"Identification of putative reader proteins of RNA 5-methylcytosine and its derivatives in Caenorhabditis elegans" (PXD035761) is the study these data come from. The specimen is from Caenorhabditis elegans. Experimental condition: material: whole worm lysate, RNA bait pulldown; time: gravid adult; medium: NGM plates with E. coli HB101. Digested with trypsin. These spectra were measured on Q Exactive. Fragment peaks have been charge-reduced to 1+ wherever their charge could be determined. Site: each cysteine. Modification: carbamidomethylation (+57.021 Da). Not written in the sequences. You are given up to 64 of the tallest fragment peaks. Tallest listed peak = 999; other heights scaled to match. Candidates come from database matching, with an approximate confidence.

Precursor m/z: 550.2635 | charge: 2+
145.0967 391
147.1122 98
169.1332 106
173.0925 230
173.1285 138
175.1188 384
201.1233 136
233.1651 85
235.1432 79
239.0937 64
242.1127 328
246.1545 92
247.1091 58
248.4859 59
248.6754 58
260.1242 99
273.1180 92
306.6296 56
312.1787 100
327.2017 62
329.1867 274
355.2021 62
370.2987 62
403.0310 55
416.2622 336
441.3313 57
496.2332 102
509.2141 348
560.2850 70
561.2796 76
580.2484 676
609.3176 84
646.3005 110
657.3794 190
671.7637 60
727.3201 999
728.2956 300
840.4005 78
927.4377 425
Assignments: y1 at 175.1188, y4 at 509.2141, y5 at 580.2484, y6 at 727.3201, y7 at 840.4005, y8 at 927.4377, b2 at 173.0925, b3 at 260.1242, b3-H2O at 242.1127, b4-H2O at 355.2021, a2 at 145.0967, SL-CO internal at 173.1285, SL internal at 201.1233
Rank 1: TASLFASSCR (confident, 99%)
PTMs: only the fixed ones
Formula: C45H74N14O16S
Monoisotopic mass: 1098.5128 Da
Bond coverage: 6 of 9
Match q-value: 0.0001
Taxon: Caenorhabditis elegans
Precursor neutral mass: 1098.512 Da
Order not fixed by the main ion series: T1-A2, S7-C9